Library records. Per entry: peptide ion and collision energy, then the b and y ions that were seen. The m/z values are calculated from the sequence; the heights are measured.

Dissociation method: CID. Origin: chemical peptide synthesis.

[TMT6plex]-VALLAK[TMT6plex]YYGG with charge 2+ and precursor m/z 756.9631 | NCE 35
329.239/270 <b1>; 400.276/340 <b2>; 513.360/450 <b3>;
527.873/719 <b6 2+>; 592.847/30 <y9 2+>; 609.405/919 <b7 2+>;
626.444/420 <b4>; 690.936/999 <b8 2+>; 697.481/240 <b5>;
719.447/380 <b9 2+>; 816.445/300 <y5>; 887.482/599 <y6>;
1000.567/480 <y7>; 1054.739/30 <b6>; 1113.651/300 <y8>;
1184.688/609 <y9>

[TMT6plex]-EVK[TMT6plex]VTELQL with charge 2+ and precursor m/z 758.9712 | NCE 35
359.213/40 <b1>; 373.245/10 <y3>; 457.807/30 <b4 2+>;
458.281/30 <b2>; 508.331/70 <b5 2+>; 572.853/220 <b6 2+>;
579.868/30 <y8 2+>; 629.395/260 <b7 2+>; 693.424/999 <b8 2+>;
702.403/270 <y6>; 815.539/20 <b3>; 914.608/20 <b4>;
1015.655/10 <b5>; 1059.661/20 <y7>; 1144.698/40 <b6>;
1158.729/40 <y8>; 1257.782/40 <b7>

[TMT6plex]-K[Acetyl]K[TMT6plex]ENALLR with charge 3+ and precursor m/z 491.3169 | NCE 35
175.119/210 <y1>; 201.147/20 <y3 2+>; 288.203/30 <y2>;
358.208/120 <y6 2+>; 379.270/90 <b2 2+>; 400.276/100 <b1>;
401.287/60 <y3>; 443.792/160 <b3 2+>; 472.324/190 <y4>;
500.813/290 <b4 2+>; 536.332/999 <b5 2+>; 586.367/160 <y5>;
592.874/869 <b6 2+>; 649.416/939 <b7 2+>; 715.410/40 <y6>;
757.534/10 <b2>

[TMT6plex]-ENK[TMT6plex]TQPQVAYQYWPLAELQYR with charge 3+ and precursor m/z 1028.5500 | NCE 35
642.869/250 <b7 2+>; 692.403/375 <b8 2+>; 727.922/375 <b9 2+>;
809.454/250 <b10 2+>; 873.483/999 <b11 2+>; 955.015/999 <b12 2+>;
964.489/125 <y15 2+>; 989.541/874 <y8>; 1048.054/125 <b13 2+>;
1059.620/250 <b5>; 1175.621/500 <y9>; 1188.641/125 <b16 2+>;
1338.684/250 <y10>; 1466.743/250 <y11>; 1629.806/125 <y12>

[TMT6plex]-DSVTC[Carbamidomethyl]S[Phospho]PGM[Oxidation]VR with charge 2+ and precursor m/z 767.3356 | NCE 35
274.187/30 <y2>; 345.197/170 <b1>; 371.651/30 <y6 2+>;
421.223/20 <y3>; 432.229/70 <b2>; 502.190/10 <y8 2+>;
531.298/80 <b3>; 575.297/999 <y5>; 595.241/20 <y10 2+>;
632.345/110 <b4>; 742.295/50 <y6>; 792.376/40 <b5>;
902.326/20 <y7>; 959.374/30 <b6>; 1003.374/50 <y8>;
1113.448/20 <b8>; 1189.474/70 <y10>; 1260.484/50 <b9>;
1359.552/50 <b10>

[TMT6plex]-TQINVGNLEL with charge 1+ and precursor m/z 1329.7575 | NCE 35
459.276/140 <b2>; 572.361/220 <b3>; 686.403/490 <b4>;
758.404/20 <y7>; 785.472/549 <b5>; 842.493/150 <b6>;
956.536/500 <b7>; 1069.620/619 <b8>; 1198.663/999 <b9>

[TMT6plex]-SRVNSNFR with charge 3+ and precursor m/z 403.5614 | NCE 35
175.119/307 <y1>; 237.155/307 <b2 2+>; 286.690/38 <b3 2+>;
317.202/154 <b1>; 322.187/461 <y2>; 343.711/269 <b4 2+>;
368.690/77 <y6 2+>; 387.227/307 <b5 2+>; 436.230/307 <y3>;
444.248/999 <b6 2+>; 446.741/38 <y7 2+>; 517.783/807 <b7 2+>;
523.262/538 <y4>; 572.372/38 <b3>; 637.305/269 <y5>;
736.374/115 <y6>; 887.490/77 <b6>